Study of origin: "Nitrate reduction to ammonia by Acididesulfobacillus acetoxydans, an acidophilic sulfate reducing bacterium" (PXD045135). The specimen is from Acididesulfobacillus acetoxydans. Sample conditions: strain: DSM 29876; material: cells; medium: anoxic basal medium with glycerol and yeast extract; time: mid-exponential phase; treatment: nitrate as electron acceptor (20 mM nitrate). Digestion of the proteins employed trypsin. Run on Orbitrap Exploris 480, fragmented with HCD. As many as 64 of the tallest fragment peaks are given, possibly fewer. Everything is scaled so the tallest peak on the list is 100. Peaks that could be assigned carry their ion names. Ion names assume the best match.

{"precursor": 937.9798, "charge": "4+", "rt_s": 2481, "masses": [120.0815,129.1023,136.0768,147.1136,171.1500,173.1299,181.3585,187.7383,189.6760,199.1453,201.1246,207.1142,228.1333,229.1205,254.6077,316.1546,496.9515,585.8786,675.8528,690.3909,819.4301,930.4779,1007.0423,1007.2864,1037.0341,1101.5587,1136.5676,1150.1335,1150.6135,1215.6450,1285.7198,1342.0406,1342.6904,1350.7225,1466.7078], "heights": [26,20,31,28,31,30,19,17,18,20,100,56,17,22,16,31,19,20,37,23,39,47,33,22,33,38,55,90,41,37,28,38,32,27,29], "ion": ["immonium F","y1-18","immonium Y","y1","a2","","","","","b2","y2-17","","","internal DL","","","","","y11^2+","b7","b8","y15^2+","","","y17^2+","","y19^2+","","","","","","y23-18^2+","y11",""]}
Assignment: VVYSGLAEPMTSEIAQNVQFFSPQQPYKYDLAK
Reliability: probable
Modifications: none
Elemental formula: C172H258N40O52S
Calculated monoisotopic mass: 3747.8494 Da
Error: +10.8 ppm
Backbone bonds with an ion: 8 of 32
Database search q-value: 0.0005
Protein match: Glutathione-binding protein GsiB (DEACI_1382, A0A8S0WN53)
Residues: 314-346
Residues whose order the peaks leave open: Y3-A7, P9-I14, A15-Q16, N17-V18, Q19-S22, P23-A32